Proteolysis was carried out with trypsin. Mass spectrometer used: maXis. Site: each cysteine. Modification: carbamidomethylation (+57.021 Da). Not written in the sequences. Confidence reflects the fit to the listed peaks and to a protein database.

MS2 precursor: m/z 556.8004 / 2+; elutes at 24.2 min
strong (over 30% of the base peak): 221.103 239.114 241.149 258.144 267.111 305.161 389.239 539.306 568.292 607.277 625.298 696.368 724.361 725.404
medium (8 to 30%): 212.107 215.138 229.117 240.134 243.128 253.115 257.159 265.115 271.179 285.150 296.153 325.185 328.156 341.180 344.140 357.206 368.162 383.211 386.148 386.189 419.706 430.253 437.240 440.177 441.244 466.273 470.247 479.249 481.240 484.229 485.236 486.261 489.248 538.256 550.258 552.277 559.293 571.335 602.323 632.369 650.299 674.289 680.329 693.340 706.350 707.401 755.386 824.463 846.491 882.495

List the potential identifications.
HETLSGVLEK
Assignment confidence: 99%
Close rivals: none

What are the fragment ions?
239.114	a2
258.144	y2-H2O
267.111	b2
368.162	b3
389.239	y3
481.240	b4
550.258	b5-H2O
607.277	b6-H2O
625.298	b6
632.369	y6
696.368	a7
706.350	b7-H2O
724.361	b7
846.491	y8

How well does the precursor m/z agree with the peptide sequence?
The computed m/z is 556.8009; the error is therefore -1.0 ppm.

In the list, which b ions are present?
b2, b3, b4, b6 and b7.

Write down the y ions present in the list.
y3, y6 and y8.

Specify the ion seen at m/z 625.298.
The ion at m/z 625.298 is b6, corresponding to the first 6 residues (HETLSG), charge 1+.